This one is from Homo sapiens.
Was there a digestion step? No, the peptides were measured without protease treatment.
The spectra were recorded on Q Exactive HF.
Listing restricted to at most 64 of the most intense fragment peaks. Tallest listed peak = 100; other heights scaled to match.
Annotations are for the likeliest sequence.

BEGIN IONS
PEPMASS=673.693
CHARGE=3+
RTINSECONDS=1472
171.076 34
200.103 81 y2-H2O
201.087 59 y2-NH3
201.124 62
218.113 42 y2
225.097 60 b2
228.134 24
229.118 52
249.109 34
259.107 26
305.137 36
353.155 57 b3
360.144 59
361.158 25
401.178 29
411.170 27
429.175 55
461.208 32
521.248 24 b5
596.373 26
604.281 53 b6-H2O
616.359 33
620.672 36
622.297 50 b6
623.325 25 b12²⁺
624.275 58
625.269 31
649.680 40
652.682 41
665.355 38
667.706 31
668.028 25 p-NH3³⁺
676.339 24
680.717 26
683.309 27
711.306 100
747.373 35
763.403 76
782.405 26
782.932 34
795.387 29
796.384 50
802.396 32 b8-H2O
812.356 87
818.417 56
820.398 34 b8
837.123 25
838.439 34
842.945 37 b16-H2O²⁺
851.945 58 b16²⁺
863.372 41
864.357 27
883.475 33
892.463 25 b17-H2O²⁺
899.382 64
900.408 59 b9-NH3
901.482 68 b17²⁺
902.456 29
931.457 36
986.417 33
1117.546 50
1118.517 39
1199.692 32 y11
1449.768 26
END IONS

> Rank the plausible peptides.
HSQPATPTPLQSRTSIVQA (prob. 99%)

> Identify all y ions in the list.
y2 and y11.